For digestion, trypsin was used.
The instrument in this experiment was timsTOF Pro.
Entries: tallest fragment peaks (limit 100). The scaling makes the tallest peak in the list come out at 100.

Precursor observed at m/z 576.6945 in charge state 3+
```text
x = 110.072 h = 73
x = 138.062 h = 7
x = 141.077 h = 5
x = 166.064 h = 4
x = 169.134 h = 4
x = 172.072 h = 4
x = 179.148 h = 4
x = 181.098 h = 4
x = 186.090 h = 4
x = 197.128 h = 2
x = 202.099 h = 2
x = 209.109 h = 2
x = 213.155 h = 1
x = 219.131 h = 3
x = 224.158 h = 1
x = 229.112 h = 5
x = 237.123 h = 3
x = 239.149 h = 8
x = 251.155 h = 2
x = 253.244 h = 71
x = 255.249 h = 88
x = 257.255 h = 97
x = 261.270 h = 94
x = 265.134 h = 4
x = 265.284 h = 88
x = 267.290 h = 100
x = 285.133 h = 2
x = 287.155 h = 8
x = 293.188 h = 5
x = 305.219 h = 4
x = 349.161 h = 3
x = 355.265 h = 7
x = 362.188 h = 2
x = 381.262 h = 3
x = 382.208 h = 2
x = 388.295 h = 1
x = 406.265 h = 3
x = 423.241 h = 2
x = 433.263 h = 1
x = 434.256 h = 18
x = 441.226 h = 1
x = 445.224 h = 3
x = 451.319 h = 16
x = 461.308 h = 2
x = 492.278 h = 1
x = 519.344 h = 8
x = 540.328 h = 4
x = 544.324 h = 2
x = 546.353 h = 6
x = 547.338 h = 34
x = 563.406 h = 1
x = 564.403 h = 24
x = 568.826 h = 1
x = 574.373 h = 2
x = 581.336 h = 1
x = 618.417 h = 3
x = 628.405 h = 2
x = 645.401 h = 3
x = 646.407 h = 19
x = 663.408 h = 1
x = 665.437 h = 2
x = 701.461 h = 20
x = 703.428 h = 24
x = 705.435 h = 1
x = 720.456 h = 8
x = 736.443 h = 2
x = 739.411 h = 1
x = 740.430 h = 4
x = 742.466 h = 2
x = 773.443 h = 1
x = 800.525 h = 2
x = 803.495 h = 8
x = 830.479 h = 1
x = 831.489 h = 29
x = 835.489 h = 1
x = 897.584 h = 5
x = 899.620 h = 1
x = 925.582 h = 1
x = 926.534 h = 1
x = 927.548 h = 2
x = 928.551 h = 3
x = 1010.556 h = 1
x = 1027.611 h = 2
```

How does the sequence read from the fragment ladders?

The 3+ precursor ion, m/z 576.6945, has neutral mass 1727.062 Da.

Start at 19.018 (water plus a proton) and follow the y series from the C-terminus:
y1 451.319: +432.301 = K(+304.21)
y2 564.403: +113.084 = L/I
y3 701.461: +137.058 = H
y4 800.525: +99.064 = V
y5 897.584: +97.059 = P
From the end of the y ladder to the whole peptide (MH+): 830.48 = an open gap

Series: b; read from: N-terminus; start: a proton (1.007):
b1 434.256: +433.249 = E with the terminal +304.21
b2 547.338: +113.082 = L/I
b3 646.407: +99.069 = V
b4 703.428: +57.021 = G
b5 831.489: +128.061 = Q
b6 928.551: +97.062 = P
b7 1027.611: +99.060 = V
Final b -> MH+ less water: 682.45 = an open gap

Peptide: [TMTpro]-ELVGQPVHLK[TMTpro] | calculated mass: 1727.059 Da. The mass differences alone cannot distinguish L from I.

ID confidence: near certain
Peak assignments: Imm-H 110.072 | internal VGQP 382.208 | a1 406.265 | b1 434.256 | y1 451.319 | a2 519.344 | b2 547.338 | y2 564.403 | a3 618.417 | b3-H2O 628.405 | b3 646.407 | y3 701.461 | b4 703.428 | y4 800.525 | a5 803.495 | b5 831.489 | y5 897.584 | b6 928.551 | b7 1027.611